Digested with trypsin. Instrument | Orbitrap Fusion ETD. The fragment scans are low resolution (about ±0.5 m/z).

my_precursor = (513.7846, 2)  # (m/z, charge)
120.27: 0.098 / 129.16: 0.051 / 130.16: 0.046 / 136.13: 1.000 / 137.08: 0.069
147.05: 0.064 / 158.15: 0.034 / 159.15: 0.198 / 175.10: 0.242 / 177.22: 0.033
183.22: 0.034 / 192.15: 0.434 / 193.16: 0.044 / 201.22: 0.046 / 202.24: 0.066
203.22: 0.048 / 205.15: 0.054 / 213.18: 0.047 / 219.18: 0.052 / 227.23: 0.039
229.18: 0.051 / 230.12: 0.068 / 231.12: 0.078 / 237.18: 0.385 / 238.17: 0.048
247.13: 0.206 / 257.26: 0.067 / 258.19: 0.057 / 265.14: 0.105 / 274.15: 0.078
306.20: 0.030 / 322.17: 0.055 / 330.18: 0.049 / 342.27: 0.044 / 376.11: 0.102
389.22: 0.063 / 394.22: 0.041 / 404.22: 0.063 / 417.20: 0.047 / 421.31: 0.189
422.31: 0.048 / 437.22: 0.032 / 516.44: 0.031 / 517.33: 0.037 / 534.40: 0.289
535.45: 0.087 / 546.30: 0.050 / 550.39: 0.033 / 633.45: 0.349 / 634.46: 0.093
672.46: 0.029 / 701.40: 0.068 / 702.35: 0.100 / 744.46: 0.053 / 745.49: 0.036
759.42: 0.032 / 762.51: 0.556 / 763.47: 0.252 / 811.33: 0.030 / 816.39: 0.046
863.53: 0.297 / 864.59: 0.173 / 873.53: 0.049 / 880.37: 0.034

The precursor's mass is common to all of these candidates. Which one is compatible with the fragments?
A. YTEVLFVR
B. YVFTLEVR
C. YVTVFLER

A, that is, YTEVLFVR. Match counts for b and y ions: 9 for A, 5 for B and 3 for C.

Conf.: confident
Annotation:
- 762.51: y6
- 237.18: a2
- 633.45: y5
- 863.53: y7
- 534.40: y4
- 763.47: y6 isotope
- 175.10: y1
- 247.13: b2-H2O
- 421.31: y3
- 864.59: y7 isotope
- 265.14: b2
- 376.11: b3-H2O
- 120.27: imm F
- 634.46: y5 isotope
- 535.45: y4 isotope
- 274.15: y2
- 257.26: y2-NH3
- 404.22: y3-NH3
- 744.46: y6-H2O
- 422.31: y3 isotope
- 394.22: b3
- 517.33: y4-NH3
- 158.15: y1-NH3